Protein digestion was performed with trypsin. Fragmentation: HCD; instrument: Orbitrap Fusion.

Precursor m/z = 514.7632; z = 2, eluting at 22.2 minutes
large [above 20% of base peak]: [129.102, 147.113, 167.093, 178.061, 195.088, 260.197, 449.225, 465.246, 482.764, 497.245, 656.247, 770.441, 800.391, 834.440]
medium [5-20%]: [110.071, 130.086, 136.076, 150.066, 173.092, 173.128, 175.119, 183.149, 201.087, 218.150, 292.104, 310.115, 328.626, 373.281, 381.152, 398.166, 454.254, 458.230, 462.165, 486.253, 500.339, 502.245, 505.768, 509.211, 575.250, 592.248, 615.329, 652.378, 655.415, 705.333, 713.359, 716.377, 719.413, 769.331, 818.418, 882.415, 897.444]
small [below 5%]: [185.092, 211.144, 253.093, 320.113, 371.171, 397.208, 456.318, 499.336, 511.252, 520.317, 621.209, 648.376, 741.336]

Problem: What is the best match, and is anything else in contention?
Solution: GHDAQM[+15.9949]ILK [99%]

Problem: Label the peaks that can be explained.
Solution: 110.071 (imm H), 129.102 (y1-H2O), 130.086 (y1-NH3), 147.113 (y1), 167.093 (a2), 195.088 (b2), 253.093 (int(HD)), 260.197 (y2), 292.104 (b3-H2O), 310.115 (b3), 320.113 (b6-NH3++), 328.626 (b6++), 373.281 (y3), 381.152 (b4), 454.254 (y8-CH4SO++), 456.318 (y4-CH4SO), 462.165 (int(DAQM[+15.9949])), 482.764 (p-CH4SO++), 486.253 (y8++), 509.211 (b5), 520.317 (y4), 592.248 (b6-CH4SO), 648.376 (y5), 655.415 (y6-CH4SO), 656.247 (b6), 705.333 (b7-CH4SO), 719.413 (y6), 741.336 (a7), 769.331 (b7), 770.441 (y7-CH4SO), 818.418 (b8-CH4SO), 834.440 (y7), 882.415 (b8)

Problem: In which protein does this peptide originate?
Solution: Isocitrate dehydrogenase [NADP] (icd, A0AA86ANI6, Sulfurospirillum multivorans), residues 496 to 504.

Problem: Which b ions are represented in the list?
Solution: b2, b3, b4, b5, b6, b7 and b8.

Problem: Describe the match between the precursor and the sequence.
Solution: We calculate m/z 514.7633, so the error is -0.2 ppm.

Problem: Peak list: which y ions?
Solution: y1, y2, y3, y4, y5, y6, y7 and y8.